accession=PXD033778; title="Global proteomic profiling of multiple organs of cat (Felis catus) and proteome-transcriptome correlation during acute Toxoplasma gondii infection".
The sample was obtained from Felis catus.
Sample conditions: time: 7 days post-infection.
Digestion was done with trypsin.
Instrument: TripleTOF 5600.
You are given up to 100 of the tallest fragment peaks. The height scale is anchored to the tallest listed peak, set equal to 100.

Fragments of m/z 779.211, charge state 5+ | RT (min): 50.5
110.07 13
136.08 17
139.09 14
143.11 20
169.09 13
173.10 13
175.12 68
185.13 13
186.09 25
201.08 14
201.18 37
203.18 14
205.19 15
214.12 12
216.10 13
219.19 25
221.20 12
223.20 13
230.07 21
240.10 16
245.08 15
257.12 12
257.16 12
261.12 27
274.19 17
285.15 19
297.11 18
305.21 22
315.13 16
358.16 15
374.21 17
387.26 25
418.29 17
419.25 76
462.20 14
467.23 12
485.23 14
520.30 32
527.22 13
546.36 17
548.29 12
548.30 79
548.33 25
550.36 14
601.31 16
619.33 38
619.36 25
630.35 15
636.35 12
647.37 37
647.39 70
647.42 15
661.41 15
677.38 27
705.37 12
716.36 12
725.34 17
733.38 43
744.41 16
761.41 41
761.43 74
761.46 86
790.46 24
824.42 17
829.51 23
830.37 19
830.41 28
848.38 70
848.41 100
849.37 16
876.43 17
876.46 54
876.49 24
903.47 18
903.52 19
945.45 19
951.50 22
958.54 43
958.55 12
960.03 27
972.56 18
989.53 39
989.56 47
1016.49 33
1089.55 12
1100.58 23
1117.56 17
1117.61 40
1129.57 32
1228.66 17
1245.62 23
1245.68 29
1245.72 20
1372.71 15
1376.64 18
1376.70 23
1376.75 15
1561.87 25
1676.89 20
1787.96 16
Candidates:
* (itraq8)-NEANDPALK(itraq8)DELLAEANVMQQLDNPYIVR (0.99)
Modifications: an iTRAQ 8-plex tag on the N-terminus and an iTRAQ 8-plex tag on K9; Calculated monoisotopic mass: 3891.0298 Da; Explained intensity: 55%; Cleavages seen: 21 of 28; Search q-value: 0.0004; From protein: Tyrosine-protein kinase (SYK, A0ABI7WW40); Residues: 407-435; Species: Felis catus
Explained peaks: 848.41 [b5], 548.30 [b2], 419.25 [b1], 761.43 [y6], 647.39 [y5], 175.12 [y1], 876.46 [y7], 733.38 [b4], 1117.61 [y9], 989.53 [y8], 619.33 [b3], 1016.49 [b7], 520.30 [a2], 1129.57 [b8], 1245.68 [y10], 830.41 [b5-H2O], 261.12 [internal PY], 677.38 [internal K(itraq8)DE], 960.03 [b12++], 186.09 [internal AN], 1561.87 [b9], 790.46 [internal LK(itraq8)DE], 1376.70 [y11], 1100.58 [y9-NH3], 829.51 [internal PALK(itraq8)D], 951.50 [b12-NH3++], 230.07 [internal ND], 1676.89 [b10], 285.15 [internal ANV], 945.45 [b6], 903.47 [b11++], 136.08 [Imm-Y], 274.19 [y2], 374.21 [internal PYI], 315.13 [internal EAN], 1787.96 [b11-H2O], 744.41 [y6-NH3], 661.41 [internal LK(itraq8)D], 245.08 [internal DE], 358.16 [internal DEL], 185.13 [internal AL], 958.55 [internal PALK(itraq8)DE], 214.12 [internal NV], 257.12 [internal QQ], 257.16 [y2-NH3], 716.36 [b4-NH3]